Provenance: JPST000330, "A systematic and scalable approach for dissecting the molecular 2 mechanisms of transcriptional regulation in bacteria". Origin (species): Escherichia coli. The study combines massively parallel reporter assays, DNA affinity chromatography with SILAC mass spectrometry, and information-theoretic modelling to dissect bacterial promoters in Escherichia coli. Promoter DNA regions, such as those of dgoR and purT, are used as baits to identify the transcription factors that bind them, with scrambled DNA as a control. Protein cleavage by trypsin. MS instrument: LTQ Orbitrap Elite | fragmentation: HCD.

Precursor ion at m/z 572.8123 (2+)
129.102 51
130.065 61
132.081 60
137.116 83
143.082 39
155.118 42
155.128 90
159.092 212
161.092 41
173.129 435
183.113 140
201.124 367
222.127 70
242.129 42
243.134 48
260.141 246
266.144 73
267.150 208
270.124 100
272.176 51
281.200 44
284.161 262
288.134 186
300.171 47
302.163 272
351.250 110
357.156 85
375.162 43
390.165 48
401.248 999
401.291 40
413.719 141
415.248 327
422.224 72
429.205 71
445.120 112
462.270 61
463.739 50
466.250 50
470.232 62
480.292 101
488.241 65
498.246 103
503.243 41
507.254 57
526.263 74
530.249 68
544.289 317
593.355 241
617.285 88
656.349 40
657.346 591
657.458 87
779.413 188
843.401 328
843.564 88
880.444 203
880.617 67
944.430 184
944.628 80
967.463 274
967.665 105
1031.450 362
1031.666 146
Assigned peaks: 173.129 (a2); 201.124 (b2); 415.248 (y3); 544.289 (y4); 302.163 (b3); 284.161 (b3-H2O); 159.092 (immonium W); 413.719 (y6-NH3++); 183.113 (b2-H2O); 351.250 (y3-CH4SO); 480.292 (y4-CH4SO); 155.128 (y1); 357.156 (internal STW-H2O); 137.116 (y1-H2O); 526.263 (y4-H2O); 422.224 (y6++); 488.241 (b4); 470.232 (b4-H2O); 507.254 (y8-H2O++); 463.739 (y7-H2O++); 390.165 (internal ELM[Oxidation]); 375.162 (internal STW)
Peptide candidates:
1. ISTWLELM[Oxidation]K[Label:13C(6)15N(2)]	99%
Calculated mass: 1143.6089 Da
Share of listed intensity explained: 36%
Residues the ladder does not order: I1-S2, L7-M8